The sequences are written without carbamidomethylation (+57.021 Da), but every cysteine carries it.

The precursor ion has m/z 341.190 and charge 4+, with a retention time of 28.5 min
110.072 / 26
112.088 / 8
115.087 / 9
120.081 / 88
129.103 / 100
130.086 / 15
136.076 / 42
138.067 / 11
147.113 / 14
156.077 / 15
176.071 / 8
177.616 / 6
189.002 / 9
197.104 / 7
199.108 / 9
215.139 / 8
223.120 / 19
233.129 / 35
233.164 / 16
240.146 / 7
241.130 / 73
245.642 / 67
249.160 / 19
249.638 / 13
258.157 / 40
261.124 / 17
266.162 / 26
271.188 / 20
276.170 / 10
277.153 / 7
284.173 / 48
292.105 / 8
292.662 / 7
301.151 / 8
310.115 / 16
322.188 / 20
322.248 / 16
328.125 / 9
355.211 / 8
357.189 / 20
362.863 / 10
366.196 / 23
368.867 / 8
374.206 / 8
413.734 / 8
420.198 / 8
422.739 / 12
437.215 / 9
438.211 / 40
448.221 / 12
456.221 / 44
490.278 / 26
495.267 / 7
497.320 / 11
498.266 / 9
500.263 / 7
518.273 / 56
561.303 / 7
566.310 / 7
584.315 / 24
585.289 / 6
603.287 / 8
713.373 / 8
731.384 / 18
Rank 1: TRPYLFKGDHK
Confidence: firm, 99%
Mods: none | Molecular formula: C63H96N18O16 | Calculated mass: 1360.7252 Da | Intensity explained: 74% | Backbone bonds with an ion: 8 of 10 | Protein: UDP-glucose:glycoprotein glucosyltransferase 2 (UGGT2, Q9NYU1) | Protein positions: 163-173 | Organism: Homo sapiens | Neutral mass: 1360.731 Da | Order not fixed by the main ion series: T1-R2, G8-D9
What each peak is: immonium H 110.072; immonium R-NH3 112.088; immonium F 120.081; y(1)-H2O 129.103; y(1)-NH3 130.086; immonium Y 136.076; y(1) 147.113; int(PY-CO) 233.129; b(2)-H2O 240.146; b(2)-NH3 241.130; int(YL-CO) 249.160; b(2) 258.157; int(PY) 261.124; y(2)-H2O 266.162; int(FK) 276.170; int(YL) 277.153; y(2) 284.173; y(5)++ 292.662; int(KGD) 301.151; int(GDH) 310.115; b(3) 355.211; y(6)-H2O++ 357.189; y(6)++ 366.196; y(9)+++ 368.867; int(PYL) 374.206; y(7)-H2O++ 413.734; y(7)++ 422.739; y(4)-H2O 438.211; int(FKGD) 448.221; y(4) 456.221; a(4) 490.278; y(8)-H2O++ 495.267; b(4)-H2O 500.263; b(4) 518.273; y(5)-H2O 566.310; y(5) 584.315; y(6)-H2O 713.373; y(6) 731.384

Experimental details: The sample was taken from Homo sapiens. Digestion protease: trypsin. Acquired with HCD fragmentation.